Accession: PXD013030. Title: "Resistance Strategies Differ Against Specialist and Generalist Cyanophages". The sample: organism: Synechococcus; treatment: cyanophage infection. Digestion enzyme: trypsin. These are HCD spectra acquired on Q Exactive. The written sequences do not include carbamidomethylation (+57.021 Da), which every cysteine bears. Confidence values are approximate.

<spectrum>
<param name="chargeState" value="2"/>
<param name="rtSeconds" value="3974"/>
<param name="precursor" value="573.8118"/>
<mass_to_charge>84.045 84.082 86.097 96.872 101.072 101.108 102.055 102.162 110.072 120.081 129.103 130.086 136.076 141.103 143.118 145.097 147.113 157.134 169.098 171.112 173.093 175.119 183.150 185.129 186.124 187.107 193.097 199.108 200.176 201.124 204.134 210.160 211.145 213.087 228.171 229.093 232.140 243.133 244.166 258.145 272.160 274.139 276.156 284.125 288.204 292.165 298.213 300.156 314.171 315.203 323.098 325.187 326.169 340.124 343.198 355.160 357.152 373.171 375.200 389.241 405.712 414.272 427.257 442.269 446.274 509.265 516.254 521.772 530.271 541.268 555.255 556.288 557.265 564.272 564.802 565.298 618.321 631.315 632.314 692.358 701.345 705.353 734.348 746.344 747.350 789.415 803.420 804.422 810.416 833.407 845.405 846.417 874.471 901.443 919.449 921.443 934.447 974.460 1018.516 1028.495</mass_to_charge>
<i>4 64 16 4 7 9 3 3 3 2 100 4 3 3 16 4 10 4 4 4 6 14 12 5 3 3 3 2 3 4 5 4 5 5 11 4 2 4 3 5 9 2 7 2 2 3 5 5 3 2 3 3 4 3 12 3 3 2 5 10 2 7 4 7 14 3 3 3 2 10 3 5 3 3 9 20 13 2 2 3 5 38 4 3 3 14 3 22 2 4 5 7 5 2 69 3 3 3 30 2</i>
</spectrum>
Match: KVDVSGDTIGR 99%
Molecular formula: C47H83N15O18
Calculated monoisotopic mass: 1145.6041 Da
Backbone bonds with an ion: 8 of 10
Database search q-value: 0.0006
Residues whose order the peaks leave open: G6-D7, T8-I9
Assigned peaks: {"175.119": "y_1", "232.140": "y_2", "446.274": "y_4", "618.321": "y_6", "705.353": "y_7", "804.422": "y_8", "919.449": "y_9", "1018.516": "y_10", "228.171": "b_2", "343.198": "b_3", "442.269": "b_4", "701.345": "b_7", "901.443": "y_9-H2O", "210.160": "b_2-H2O", "211.145": "b_2-NH3", "325.187": "b_3-H2O", "326.169": "b_3-NH3", "101.108": "a_1", "200.176": "a_2", "315.203": "a_3", "414.272": "a_4", "564.802": "precursor-H2O(2+)", "565.298": "precursor-NH3(2+)", "272.160": "internal TIG", "314.171": "internal VDV", "84.082": "immonium K-NH3", "86.097": "immonium L/I"}